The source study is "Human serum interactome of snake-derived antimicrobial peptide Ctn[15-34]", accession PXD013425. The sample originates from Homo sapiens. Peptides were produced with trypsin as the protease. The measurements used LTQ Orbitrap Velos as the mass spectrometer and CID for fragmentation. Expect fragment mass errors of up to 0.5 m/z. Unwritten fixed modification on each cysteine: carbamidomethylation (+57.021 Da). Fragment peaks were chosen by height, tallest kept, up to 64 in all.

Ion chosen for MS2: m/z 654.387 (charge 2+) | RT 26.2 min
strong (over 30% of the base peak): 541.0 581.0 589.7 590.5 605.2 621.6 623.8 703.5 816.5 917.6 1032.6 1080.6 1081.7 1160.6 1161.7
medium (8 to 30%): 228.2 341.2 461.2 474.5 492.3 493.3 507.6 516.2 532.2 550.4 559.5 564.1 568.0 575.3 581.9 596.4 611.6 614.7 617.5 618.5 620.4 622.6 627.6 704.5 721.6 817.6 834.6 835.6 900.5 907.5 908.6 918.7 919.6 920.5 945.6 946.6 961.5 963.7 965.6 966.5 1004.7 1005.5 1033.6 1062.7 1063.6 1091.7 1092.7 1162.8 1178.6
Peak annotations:
mz,ion
461.2,y(4)
589.7,y(5)
703.5,y(6)
816.5,y(7)
917.6,y(8)
1080.6,y(9)
541.0,y(9) 2+
228.2,b(2)
492.3,b(4)
961.5,b(8)
1161.7,b(10)
1062.7,y(9)-H2O
1063.6,y(9)-NH3
474.5,b(4)-H2O
605.2,y(10) 2+ or b(5)
704.5,y(6) isotope
817.6,y(7) isotope
918.7,y(8) isotope
1081.7,y(9) isotope
1162.8,b(10) isotope
ID: VKYTLNKNSLK
Chance of being right: 99%
PTMs: none
Chemical formula: C59H102N16O17
Monoisotopic mass: 1306.7609 Da
Intensity explained: 44%
Bond coverage: 8 of 10
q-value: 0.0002
Species: Homo sapiens
Measured neutral mass: 1306.759 Da
Residues whose order the peaks leave open: V1-K2, S9-L10